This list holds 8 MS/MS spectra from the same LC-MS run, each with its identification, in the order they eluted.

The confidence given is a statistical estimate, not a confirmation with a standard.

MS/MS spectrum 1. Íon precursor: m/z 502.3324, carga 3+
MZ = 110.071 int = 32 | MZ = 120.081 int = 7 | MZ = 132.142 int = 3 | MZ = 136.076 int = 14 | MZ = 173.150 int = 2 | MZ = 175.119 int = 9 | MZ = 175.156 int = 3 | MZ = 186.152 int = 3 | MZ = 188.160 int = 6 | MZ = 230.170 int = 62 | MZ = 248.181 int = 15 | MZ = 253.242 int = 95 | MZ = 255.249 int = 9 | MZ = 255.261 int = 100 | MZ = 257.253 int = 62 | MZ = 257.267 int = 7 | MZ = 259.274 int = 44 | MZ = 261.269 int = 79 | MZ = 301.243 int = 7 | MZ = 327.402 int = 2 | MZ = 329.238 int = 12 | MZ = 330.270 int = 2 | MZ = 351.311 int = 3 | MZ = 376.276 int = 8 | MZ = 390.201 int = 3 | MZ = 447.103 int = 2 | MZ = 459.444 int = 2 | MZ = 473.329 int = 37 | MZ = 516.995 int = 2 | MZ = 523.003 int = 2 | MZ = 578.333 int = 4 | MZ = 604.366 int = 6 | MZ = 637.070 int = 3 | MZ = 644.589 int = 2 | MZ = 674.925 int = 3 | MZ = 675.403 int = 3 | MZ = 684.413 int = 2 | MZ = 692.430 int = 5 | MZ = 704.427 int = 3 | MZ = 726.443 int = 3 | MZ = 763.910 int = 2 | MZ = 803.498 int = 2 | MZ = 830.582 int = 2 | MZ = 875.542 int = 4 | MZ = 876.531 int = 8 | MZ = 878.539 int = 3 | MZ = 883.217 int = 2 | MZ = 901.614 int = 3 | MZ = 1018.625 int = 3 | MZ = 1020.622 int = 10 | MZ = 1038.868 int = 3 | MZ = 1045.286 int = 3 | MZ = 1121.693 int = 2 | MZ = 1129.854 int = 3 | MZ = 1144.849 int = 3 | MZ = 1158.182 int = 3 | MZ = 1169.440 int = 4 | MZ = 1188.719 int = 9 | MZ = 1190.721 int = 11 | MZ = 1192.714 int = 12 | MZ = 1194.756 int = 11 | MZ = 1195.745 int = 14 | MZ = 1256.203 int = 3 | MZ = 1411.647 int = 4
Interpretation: (+229.16)-VFGAAK(+229.16)PK(+229.16) (prob. 90%)
Precursor mass error: +0.5 ppm
Precursor neutral mass: 1503.975 Da
Fragment ions: y1 = 376.276; y2 = 473.329; y3 = 830.582; b1 = 329.238; b4 = 604.366; b5 = 675.403; a1 = 301.243; F immonium = 120.081; whole tag = 230.170

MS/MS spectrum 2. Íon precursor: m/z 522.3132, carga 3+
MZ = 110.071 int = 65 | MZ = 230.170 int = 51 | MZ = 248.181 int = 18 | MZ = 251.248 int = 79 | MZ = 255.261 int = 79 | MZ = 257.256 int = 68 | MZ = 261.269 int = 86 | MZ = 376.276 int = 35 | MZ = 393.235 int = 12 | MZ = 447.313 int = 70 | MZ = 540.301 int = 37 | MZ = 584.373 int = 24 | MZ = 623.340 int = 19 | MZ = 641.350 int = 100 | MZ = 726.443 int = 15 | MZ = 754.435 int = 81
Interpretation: (+229.16)-YFTLVQHAK(+229.16) (prob. 99%)
Precursor mass error: -0.1 ppm
Precursor neutral mass: 1563.918 Da
Fragment ions: y1 = 376.276; y2 = 447.313; y3 = 584.373; b1 = 393.235; b2 = 540.301; b3 = 641.350; b4 = 754.435; b3-H2O = 623.340; a4 = 726.443; H immonium = 110.071; whole tag = 230.170

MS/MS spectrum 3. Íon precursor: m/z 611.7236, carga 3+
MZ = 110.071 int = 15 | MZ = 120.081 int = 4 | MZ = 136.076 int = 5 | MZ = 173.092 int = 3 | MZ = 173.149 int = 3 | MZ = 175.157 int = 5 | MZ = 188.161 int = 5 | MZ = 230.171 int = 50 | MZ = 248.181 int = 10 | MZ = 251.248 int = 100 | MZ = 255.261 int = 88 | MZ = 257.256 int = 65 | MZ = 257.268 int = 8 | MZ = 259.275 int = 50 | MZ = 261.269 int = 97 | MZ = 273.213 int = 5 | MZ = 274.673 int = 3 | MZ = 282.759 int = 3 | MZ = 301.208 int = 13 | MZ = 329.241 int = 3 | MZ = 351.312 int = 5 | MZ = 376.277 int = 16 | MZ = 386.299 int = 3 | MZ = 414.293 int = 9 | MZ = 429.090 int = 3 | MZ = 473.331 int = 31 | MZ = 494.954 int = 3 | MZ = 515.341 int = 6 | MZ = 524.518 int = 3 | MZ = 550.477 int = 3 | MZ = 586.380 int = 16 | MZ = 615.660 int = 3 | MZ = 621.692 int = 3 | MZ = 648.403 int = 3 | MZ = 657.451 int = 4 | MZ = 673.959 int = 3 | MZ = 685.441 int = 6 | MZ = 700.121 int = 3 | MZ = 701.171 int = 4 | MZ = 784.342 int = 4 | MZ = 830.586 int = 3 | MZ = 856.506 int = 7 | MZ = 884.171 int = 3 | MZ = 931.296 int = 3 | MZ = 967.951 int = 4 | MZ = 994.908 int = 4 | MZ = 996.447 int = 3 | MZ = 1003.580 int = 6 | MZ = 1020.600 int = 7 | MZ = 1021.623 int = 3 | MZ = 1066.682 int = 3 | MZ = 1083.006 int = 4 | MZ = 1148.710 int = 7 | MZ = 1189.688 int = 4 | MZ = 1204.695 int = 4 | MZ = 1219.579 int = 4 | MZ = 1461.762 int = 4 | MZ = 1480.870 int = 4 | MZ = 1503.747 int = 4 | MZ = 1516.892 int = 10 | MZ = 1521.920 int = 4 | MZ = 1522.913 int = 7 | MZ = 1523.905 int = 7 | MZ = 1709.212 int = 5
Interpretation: (+229.16)-ALTAVGNFK(+229.16)PK(+229.16) (prob. 99%)
Precursor mass error: -0.1 ppm
Precursor neutral mass: 1832.149 Da
Fragment ions: y1 = 376.277; y2 = 473.331; y3 = 830.586; y6 = 1148.710; b1 = 301.208; b2 = 414.293; b3 = 515.341; b4 = 586.380; b5 = 685.441; b7 = 856.506; b8 = 1003.580; a1 = 273.213; a2 = 386.299; a5 = 657.451; F immonium = 120.081; whole tag = 230.171

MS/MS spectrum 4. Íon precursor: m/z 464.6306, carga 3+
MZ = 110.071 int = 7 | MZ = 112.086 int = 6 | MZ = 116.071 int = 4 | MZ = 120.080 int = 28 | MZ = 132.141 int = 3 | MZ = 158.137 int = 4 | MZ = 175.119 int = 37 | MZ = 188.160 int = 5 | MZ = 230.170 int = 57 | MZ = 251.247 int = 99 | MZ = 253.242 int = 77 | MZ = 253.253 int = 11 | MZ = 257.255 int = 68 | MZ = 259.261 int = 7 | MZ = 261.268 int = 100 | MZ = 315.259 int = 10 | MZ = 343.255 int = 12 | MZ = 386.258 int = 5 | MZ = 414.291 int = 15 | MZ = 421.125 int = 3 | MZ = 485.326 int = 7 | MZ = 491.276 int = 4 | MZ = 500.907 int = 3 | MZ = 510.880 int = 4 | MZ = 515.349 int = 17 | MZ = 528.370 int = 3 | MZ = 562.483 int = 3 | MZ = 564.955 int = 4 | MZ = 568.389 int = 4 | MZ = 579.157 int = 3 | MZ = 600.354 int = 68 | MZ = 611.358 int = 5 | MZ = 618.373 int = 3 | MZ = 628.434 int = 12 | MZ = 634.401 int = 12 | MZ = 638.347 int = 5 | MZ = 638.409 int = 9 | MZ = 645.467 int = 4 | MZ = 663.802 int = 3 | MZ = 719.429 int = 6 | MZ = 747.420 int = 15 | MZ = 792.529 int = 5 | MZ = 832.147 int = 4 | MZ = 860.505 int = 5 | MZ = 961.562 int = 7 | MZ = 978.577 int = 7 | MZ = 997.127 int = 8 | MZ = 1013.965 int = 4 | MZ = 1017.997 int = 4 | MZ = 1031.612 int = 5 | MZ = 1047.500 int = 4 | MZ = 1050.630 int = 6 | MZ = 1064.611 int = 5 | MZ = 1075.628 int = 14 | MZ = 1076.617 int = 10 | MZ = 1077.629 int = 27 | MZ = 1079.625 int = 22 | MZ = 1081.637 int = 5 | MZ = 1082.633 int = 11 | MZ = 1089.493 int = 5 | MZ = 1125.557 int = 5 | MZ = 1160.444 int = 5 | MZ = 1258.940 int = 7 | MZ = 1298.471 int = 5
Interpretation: (+229.16)-LAADFLK(+229.16)R (prob. 99%)
Precursor mass error: -0.2 ppm
Precursor neutral mass: 1390.870 Da
Fragment ions: y1 = 175.119; y3 = 645.467; y4 = 792.529; b1 = 343.255; b2 = 414.291; b3 = 485.326; b4 = 600.354; b5 = 747.420; b6 = 860.505; y2-NH3 = 515.349; y3-NH3 = 628.434; y6-NH3 = 961.562; y7-H2O = 1031.612; a1 = 315.259; a5 = 719.429; R-NH3 immonium = 112.086; F immonium = 120.080; whole tag = 230.170

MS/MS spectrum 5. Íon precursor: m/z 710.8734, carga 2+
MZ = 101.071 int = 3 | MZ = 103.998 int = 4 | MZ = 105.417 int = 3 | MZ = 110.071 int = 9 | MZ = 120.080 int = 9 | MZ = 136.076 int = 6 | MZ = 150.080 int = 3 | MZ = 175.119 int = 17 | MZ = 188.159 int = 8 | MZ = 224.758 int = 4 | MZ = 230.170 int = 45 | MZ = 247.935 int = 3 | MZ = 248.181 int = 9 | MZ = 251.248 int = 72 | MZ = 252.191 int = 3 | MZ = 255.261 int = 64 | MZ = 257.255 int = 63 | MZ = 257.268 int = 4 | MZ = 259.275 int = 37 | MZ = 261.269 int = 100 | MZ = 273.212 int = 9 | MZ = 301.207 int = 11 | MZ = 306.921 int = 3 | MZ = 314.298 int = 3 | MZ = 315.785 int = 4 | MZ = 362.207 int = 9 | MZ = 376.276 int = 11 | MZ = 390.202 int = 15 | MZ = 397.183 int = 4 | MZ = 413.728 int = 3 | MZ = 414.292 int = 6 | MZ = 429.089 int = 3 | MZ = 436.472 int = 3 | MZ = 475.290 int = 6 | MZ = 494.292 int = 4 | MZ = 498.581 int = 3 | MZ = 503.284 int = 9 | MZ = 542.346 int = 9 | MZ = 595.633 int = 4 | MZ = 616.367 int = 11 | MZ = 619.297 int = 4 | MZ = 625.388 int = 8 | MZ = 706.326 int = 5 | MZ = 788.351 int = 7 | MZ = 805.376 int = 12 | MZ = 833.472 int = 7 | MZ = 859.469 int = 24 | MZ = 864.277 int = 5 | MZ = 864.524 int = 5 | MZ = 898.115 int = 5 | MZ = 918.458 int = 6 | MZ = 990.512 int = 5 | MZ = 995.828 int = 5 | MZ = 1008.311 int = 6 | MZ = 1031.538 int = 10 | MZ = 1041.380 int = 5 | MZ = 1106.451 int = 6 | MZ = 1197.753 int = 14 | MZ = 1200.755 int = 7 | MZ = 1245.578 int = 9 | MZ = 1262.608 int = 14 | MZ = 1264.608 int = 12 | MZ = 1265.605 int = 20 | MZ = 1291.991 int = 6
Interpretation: (+229.16)-C(+57.02)IIWGMQQR (prob. 99%)
Precursor mass error: +0.3 ppm
Precursor neutral mass: 1419.732 Da
Fragment ions: y1 = 175.119; y5 = 619.297; y6 = 805.376; y7 = 918.458; y8 = 1031.538; b1 = 390.202; b2 = 503.284; b3 = 616.367; b5 = 859.469; b6 = 990.512; y6-NH3 = 788.351; a1 = 362.207; a2 = 475.290; Q immonium = 101.071; whole tag = 230.170

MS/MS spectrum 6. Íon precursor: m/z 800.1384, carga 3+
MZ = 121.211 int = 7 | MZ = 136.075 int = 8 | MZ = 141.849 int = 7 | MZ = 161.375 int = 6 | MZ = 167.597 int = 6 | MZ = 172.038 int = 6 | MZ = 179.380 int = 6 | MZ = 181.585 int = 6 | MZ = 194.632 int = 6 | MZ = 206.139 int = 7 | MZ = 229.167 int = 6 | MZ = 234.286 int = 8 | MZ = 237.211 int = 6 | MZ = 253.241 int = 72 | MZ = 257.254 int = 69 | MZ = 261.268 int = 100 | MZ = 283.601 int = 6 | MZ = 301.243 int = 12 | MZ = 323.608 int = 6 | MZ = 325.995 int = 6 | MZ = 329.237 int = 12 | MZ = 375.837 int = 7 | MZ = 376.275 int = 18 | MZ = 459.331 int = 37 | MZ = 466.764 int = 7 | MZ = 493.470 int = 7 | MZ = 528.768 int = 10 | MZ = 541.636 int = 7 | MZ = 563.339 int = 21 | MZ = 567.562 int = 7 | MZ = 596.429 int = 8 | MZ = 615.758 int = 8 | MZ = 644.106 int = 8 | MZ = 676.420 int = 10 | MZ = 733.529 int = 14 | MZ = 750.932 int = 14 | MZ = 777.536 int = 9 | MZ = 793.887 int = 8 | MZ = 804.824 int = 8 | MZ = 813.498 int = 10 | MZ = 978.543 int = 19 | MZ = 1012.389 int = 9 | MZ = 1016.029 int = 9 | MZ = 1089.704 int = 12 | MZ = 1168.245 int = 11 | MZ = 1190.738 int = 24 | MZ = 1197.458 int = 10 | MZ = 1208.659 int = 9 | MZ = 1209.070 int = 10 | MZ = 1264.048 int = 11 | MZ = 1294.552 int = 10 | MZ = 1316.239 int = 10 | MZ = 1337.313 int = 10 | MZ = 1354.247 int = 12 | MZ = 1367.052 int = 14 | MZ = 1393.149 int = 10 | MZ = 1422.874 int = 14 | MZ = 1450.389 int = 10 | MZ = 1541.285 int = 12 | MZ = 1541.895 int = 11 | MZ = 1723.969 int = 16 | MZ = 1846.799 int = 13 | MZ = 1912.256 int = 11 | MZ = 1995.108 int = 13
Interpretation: (+229.16)-VSFLTNSMVTEQVK(+229.16)K(+229.16) (prob. 99%)
Precursor mass error: +1.0 ppm
Precursor neutral mass: 2397.393 Da
Fragment ions: y1 = 376.275; y2 = 733.529; y5 = 1089.704; y6 = 1190.738; b1 = 329.237; b3 = 563.339; b4 = 676.420; b7 = 978.543; b9 = 1208.659; a1 = 301.243

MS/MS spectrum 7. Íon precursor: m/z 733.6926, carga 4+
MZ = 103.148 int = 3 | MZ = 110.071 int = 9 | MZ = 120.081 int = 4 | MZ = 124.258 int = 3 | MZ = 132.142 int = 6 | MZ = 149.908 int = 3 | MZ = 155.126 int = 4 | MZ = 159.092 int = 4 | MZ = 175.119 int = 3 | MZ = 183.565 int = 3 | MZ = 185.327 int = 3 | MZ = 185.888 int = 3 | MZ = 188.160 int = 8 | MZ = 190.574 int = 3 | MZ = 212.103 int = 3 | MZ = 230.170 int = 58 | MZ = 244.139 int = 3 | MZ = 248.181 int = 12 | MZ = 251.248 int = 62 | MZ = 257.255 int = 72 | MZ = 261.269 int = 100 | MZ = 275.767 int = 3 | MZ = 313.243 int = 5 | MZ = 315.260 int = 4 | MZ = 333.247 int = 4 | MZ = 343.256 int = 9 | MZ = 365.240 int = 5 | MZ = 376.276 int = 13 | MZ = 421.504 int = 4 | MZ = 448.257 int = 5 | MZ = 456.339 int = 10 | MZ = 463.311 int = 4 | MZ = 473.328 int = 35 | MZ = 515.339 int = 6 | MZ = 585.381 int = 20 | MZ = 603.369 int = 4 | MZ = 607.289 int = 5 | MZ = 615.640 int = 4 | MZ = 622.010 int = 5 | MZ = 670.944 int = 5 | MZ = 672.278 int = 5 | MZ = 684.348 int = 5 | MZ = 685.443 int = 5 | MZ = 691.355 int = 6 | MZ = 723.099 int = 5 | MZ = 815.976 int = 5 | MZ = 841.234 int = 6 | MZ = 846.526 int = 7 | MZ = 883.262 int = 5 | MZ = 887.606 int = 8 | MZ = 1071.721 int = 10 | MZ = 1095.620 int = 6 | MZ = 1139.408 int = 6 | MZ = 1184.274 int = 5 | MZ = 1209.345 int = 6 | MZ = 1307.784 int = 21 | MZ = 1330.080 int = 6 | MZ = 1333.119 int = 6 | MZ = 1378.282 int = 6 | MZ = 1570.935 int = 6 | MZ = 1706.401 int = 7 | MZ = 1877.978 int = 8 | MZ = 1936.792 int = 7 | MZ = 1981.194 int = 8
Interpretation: (+229.16)-LLEPFK(+229.16)GNLC(+57.02)ETLAGK(+229.16)PK(+229.16) (prob. 90%)
Precursor mass error: -0.9 ppm
Precursor neutral mass: 2930.741 Da
Fragment ions: y1 = 376.276; y2 = 473.328; y4 = 887.606; y6 = 1071.721; b1 = 343.256; b2 = 456.339; b3 = 585.381; b10++ = 815.976; a1 = 315.260; F immonium = 120.081; whole tag = 230.170

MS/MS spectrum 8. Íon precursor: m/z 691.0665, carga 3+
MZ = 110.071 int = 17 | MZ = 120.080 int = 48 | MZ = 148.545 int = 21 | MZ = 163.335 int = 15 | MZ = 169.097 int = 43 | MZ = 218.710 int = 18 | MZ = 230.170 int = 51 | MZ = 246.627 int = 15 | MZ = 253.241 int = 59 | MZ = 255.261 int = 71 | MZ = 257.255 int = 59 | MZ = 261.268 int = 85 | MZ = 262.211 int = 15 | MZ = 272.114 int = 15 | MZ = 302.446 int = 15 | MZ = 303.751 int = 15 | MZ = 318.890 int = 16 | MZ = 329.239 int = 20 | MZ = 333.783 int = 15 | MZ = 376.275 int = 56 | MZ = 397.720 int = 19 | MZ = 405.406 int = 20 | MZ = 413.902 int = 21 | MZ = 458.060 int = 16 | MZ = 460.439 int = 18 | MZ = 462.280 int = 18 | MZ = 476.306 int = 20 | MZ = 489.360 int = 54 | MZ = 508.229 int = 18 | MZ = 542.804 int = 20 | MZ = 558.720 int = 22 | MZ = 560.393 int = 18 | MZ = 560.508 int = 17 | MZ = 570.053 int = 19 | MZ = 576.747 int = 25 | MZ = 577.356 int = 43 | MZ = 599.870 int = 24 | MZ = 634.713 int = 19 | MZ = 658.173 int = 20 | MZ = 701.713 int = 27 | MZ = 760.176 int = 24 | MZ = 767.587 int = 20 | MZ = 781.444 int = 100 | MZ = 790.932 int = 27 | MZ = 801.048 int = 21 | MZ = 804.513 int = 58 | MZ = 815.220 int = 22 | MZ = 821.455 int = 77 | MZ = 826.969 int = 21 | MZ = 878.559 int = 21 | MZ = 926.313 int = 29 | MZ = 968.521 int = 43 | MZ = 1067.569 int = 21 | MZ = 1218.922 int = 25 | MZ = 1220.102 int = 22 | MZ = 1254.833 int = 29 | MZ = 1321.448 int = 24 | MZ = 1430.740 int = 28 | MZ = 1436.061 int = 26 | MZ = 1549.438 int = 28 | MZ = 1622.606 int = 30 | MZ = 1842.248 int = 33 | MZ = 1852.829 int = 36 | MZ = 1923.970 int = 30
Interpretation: (+229.16)-VFTFGIGDGASTSLIK(+229.16) (prob. 90%)
Precursor mass error: +0.5 ppm
Precursor neutral mass: 2070.178 Da
Fragment ions: y1 = 376.275; y2 = 489.360; b1 = 329.239; b2 = 476.306; b3 = 577.356; b5 = 781.444; F immonium = 120.080; whole tag = 230.170

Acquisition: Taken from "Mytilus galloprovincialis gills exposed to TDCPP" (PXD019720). This one is from Mytilus galloprovincialis. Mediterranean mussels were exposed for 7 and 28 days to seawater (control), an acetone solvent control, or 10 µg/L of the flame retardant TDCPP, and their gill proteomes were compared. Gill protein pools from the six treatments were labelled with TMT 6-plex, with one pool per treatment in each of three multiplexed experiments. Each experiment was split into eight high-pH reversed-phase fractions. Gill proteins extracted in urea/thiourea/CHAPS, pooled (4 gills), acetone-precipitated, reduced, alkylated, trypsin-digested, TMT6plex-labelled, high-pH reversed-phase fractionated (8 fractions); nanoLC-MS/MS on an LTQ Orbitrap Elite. Experimental condition: run type: fraction series; material: gills; mixed conditions: control, solvent control (acetone) and TDCPP 10 µg/L at 7 and 28 days; extract: high pH reversed-phase peptide fraction; fraction: fraction 8. Digested with trypsin. Run on LTQ Orbitrap Elite.